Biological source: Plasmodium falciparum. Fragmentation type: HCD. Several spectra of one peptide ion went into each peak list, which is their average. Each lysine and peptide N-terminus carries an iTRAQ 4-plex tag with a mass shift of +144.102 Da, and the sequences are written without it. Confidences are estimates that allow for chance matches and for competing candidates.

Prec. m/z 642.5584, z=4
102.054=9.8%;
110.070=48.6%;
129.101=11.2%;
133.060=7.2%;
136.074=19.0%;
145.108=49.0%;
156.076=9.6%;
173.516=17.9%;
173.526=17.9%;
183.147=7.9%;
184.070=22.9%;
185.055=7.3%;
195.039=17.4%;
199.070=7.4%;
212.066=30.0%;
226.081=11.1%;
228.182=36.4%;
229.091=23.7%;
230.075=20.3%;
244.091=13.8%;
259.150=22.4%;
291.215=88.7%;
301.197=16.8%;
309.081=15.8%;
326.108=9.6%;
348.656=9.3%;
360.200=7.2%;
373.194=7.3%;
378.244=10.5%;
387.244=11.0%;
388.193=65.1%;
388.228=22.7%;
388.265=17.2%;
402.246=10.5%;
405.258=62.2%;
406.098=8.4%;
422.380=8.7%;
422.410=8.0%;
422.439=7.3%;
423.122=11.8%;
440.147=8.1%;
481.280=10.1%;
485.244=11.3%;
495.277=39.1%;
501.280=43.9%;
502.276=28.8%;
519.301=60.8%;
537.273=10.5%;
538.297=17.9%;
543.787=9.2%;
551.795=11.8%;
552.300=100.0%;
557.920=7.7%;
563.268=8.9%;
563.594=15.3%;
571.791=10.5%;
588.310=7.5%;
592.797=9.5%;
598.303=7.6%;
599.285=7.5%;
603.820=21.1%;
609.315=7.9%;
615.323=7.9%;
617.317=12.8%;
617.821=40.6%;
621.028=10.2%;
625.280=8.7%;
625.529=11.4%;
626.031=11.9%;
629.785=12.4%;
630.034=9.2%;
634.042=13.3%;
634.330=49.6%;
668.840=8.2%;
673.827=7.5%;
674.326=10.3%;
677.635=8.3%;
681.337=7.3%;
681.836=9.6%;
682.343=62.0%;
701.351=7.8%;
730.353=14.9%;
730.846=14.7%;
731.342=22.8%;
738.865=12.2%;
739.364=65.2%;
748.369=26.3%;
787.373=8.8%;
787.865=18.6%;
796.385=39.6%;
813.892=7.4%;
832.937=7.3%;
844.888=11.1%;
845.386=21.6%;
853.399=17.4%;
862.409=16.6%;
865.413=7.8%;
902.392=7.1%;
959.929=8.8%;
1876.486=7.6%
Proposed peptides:
#1 NEISEKNMENNNNNDNNK 0.99
Elemental formula: C93[13C]9H167N32[15N]3O40S
Calculated monoisotopic mass: 2566.2043 Da
Explained intensity: 60%
Stretches of unproven order: E5-K6
Ions assigned: 102.054 is imm. E, 145.108 is intact tag, 226.081 is internal EN-H2O, 229.091 is internal NN, 230.075 is internal ND, 244.091 is internal EN, 259.150 is b(1), 291.215 is y(1), 360.200 is a(2), 387.244 is y(2)-H2O, 388.193 is b(2), 388.228 is y(2)-NH3, 402.246 is internal EK, 405.258 is y(2), 495.277 is b(6)++, 501.280 is b(3), 502.276 is y(3)-NH3, 519.301 is y(3), 543.787 is b(7)-NH3++, 552.300 is b(7)++, 588.310 is b(4), 617.821 is b(8)++, 634.330 is y(4), 673.827 is b(9)-NH3++, 674.326 is b(9)-NH3++ isotope, 682.343 is b(9)++, 730.353 is y(5)-H2O, 730.846 is b(10)-NH3++, 731.342 is y(5)-NH3, 739.364 is b(10)++, 748.369 is y(5), 787.373 is b(11)-H2O++, 787.865 is b(11)-NH3++, 796.385 is b(11)++, 844.888 is b(12)-NH3++, 845.386 is y(6)-NH3, 853.399 is b(12)++, 862.409 is y(6)